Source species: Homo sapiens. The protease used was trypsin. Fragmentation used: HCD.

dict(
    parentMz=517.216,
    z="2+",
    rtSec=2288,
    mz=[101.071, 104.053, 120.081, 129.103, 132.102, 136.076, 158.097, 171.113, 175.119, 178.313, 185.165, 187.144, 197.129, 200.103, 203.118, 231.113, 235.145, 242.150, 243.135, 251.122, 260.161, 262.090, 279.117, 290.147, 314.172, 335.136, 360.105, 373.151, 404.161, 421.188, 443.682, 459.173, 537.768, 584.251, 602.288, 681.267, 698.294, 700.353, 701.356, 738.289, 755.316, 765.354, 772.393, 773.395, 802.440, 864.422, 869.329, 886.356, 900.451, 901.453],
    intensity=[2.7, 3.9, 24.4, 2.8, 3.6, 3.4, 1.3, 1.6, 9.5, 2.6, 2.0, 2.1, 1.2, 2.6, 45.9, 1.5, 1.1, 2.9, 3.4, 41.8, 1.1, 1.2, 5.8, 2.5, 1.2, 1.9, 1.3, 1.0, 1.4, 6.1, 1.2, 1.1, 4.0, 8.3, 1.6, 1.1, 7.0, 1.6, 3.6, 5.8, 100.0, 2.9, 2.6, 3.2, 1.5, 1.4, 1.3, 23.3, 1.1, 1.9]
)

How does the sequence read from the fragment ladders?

The neutral mass is 1032.417 Da for the 2+ precursor at m/z 517.216.

y-ion ladder, read starting at the C-terminus, from H2O plus a proton (19.018):
y1 175.119: +156.101 = R
y2 290.147: +115.028 = D
y3 421.188: +131.041 = M
y4 584.251: +163.063 = Y
y5 698.294: +114.043 = N
y6 755.316: +57.022 = G
y7 886.356: +131.040 = M
From: last y ion; to: whole peptide (MH+); difference: 147.07 = F

The matching peptide is FMGNYMDR; 1032.416 Da is its calculated mass.

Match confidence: secure, 99%
Peak annotations: {"175.119": "y1", "290.147": "y2", "421.188": "y3", "584.251": "y4", "698.294": "y5", "755.316": "y6", "886.356": "y7", "443.682": "y7++", "279.117": "b2", "404.161": "y3-NH3", "681.267": "y5-NH3", "738.289": "y6-NH3", "869.329": "y7-NH3", "251.122": "a2", "335.136": "int(GNY)", "104.053": "immonium M", "120.081": "immonium F", "136.076": "immonium Y"}